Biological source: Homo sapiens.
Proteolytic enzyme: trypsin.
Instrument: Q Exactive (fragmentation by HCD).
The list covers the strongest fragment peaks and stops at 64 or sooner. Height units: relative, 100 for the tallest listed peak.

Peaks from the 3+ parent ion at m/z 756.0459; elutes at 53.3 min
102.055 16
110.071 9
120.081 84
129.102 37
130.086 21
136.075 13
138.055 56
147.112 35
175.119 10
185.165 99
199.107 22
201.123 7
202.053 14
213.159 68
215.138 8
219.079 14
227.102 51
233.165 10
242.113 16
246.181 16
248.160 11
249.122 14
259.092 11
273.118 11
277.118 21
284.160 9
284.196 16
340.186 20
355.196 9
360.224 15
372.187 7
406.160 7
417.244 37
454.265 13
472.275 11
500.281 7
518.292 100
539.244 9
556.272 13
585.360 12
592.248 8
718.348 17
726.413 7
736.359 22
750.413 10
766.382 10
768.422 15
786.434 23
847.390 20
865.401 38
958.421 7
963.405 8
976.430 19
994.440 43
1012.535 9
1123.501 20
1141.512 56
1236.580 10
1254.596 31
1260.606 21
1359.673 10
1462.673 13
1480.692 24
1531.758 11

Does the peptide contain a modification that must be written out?
Yes, record dioxidation on W15.

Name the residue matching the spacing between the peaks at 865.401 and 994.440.
The spacing of 129.039 matches glutamate (E), whose residue mass is 129.043.

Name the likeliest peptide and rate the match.
IVASTLSNPELFEEW(diox)TGNVK, very likely, 90%

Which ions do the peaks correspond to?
{"102.055": "immonium E", "120.081": "immonium F", "129.102": "y1-H2O", "130.086": "y1-NH3", "147.112": "y1", "185.165": "a2", "199.107": "internal PE-CO", "201.123": "internal LS", "213.159": "b2", "215.138": "internal TL", "227.102": "internal PE", "246.181": "y2", "249.122": "internal FE-CO", "259.092": "internal EE", "273.118": "internal TGN", "277.118": "internal FE", "284.196": "b3", "340.186": "internal PEL", "360.224": "y3", "372.187": "internal TGNV", "406.160": "internal FEE", "417.244": "y4", "454.265": "b5-H2O", "472.275": "b5", "500.281": "y5-H2O", "518.292": "y5", "585.360": "b6", "718.348": "y6-H2O", "736.359": "y6", "768.422": "b8-H2O", "786.434": "b8", "847.390": "y7-H2O", "865.401": "y7", "976.430": "y8-H2O", "994.440": "y8", "1012.535": "b10", "1123.501": "y9-H2O", "1141.512": "y9", "1236.580": "y10-H2O", "1254.596": "y10", "1462.673": "y12-H2O", "1480.692": "y12"}

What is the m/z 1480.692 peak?
That peak, m/z 1480.692, is y12: the last 12 residues (PELFEEWTGNVK), charge 1+.